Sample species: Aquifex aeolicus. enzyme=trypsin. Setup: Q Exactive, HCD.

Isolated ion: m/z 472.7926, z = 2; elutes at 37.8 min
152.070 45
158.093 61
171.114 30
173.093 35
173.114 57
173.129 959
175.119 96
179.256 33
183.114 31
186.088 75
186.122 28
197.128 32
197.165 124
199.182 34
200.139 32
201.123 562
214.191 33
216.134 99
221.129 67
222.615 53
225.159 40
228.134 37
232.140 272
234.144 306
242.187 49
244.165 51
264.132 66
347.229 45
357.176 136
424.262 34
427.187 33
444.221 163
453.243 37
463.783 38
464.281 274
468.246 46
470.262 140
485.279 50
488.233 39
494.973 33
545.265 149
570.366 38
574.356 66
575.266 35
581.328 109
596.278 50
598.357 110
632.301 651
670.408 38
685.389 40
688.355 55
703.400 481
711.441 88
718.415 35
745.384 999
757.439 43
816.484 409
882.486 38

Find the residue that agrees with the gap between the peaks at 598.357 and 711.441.
gap=113.084; residue=leucine or isoleucine (L/I); residue mass=113.084

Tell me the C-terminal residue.
K (lysine).

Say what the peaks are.
y2+ +SK (234.144), y3+ +I (347.229), y5+ +NL (574.356), y6+ +E (703.400), y7+ +I (816.484), b2+ +KI (242.187), b5+ +ENL (598.357), b6+ +I (711.441), y2-H2O+ (216.134), y6-H2O+ (685.389), b2-NH3+ (225.159), b4-NH3+ (468.246), b5-NH3+ (581.328), a2+ (214.191), a5+ (570.366), p-H2O++ (463.783), p-NH3++ (464.281), int IEN (357.176), int IENL (470.262)

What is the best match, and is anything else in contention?
KIENLISK (0.99)
Likely interfering peptide: TVISTPDGR (2+, m/z 473.25): y1+ (175.119), b2+ (201.123), y2+ (232.140), y4+ (444.221), y5+ (545.265), y6+ (632.301), y7+ (745.384)